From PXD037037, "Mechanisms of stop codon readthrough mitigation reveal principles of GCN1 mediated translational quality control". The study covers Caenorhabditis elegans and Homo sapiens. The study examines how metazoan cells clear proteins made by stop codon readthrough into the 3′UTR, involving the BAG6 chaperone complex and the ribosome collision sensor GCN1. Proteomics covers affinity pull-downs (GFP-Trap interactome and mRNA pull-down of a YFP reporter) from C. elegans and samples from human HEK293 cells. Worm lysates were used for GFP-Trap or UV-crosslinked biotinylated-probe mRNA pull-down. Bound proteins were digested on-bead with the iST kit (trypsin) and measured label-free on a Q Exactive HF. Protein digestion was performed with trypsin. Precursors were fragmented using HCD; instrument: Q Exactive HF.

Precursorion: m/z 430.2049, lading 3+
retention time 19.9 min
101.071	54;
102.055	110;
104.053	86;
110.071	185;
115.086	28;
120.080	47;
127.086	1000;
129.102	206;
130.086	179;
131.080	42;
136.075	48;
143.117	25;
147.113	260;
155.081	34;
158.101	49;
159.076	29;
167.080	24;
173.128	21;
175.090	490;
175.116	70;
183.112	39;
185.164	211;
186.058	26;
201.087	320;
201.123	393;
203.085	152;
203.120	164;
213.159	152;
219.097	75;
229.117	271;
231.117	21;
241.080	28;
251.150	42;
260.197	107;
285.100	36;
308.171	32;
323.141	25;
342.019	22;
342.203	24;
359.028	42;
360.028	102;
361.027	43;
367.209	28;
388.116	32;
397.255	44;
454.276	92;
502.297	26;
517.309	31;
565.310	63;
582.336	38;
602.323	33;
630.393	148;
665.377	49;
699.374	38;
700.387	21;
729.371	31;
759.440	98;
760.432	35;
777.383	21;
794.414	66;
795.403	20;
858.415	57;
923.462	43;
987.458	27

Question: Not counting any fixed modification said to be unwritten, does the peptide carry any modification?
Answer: Yep: oxidation on M6.

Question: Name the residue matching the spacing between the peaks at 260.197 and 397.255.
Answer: The separation is 137.058, consistent with histidine (H) at residue mass 137.059.

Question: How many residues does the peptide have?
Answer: It contains 11 residues.

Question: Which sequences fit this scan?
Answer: AMVEEM[+15.9949]QGHLK [confident]

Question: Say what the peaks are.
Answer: {"imm Q": 101.071, "imm E": 102.055, "imm M": 104.053, "imm H": 110.071, "y1-H2O": 129.102, "y1-NH3": 130.086, "y1": 147.113, "a2": 175.090, "b2": 203.085, "y2": 260.197, "internal GHL": 308.171, "y3": 397.255, "y4": 454.276, "y5-NH3": 565.310, "y5": 582.336, "y6-CH4SO": 665.377, "y6": 729.371, "y7-CH4SO": 794.414, "y7": 858.415, "y8-CH4SO": 923.462, "y8": 987.458}

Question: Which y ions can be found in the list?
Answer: y1, y2, y3, y4, y5, y6, y7 and y8.

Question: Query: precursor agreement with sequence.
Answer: The deviation from the calculated m/z of 430.2057 is -1.8 ppm.